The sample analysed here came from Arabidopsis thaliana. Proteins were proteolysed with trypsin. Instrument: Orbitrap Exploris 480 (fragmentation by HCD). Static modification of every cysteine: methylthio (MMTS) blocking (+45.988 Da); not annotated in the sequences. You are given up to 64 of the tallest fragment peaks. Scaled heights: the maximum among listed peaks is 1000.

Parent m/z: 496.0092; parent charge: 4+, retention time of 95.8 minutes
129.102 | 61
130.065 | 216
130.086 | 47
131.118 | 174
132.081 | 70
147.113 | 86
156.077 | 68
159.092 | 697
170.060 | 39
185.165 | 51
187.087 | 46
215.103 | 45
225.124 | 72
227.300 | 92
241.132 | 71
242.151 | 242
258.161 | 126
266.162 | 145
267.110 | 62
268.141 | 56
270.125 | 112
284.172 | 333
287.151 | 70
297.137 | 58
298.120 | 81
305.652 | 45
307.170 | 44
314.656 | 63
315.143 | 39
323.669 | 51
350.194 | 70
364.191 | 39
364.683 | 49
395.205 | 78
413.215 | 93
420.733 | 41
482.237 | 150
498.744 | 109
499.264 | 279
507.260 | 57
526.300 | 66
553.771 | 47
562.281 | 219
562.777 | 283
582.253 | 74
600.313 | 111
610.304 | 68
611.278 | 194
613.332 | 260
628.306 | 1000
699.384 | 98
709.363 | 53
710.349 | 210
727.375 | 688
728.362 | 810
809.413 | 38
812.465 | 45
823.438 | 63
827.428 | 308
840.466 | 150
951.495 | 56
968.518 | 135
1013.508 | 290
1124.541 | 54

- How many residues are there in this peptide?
  It has 16 residues.

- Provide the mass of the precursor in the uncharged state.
  The calculation (m/z − 1.00728) × 4 returns 1980.008 Da.

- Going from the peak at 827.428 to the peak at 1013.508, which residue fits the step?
  The difference is 186.080, which corresponds to tryptophan (W), residue mass 186.079.

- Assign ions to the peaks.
  147.113,y1
284.172,y2
413.215,y3
526.300,y4
613.332,y5
307.170,y5 2+
728.362,y6
364.683,y6 2+
827.428,y7
1013.508,y8
507.260,y8 2+
499.264,b4
628.306,b5
314.656,b5 2+
727.375,b6
364.191,b6 2+
840.466,b7
420.733,b7 2+
968.518,b8
129.102,y1-H2O
130.086,y1-NH3
266.162,y2-H2O
395.205,y3-H2O
809.413,y7-H2O
498.744,y8-NH3 2+
1124.541,y9-NH3
562.281,y9-H2O 2+
562.777,y9-NH3 2+
268.141,b2-NH3
482.237,b4-NH3
241.132,b4-H2O 2+
611.278,b5-NH3
305.652,b5-H2O 2+
709.363,b6-H2O
710.349,b6-NH3
823.438,b7-NH3
951.495,b8-NH3
600.313,a5
699.384,a6
812.465,a7
215.103,internal VD
242.151,internal LQ
267.110,internal EH
287.151,internal QW-CO
315.143,internal QW
159.092,imm(W)

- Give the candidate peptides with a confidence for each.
  QRVDEVLQWVDSLEHK
How sure: confident

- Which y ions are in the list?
  y1, y2, y3, y4, y5, y6, y7 and y8.

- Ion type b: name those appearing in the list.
  b4, b5, b6, b7 and b8.

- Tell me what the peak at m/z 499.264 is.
  At m/z 499.264 the ion is b4, which denotes the first 4 residues (QRVD), charge 1+.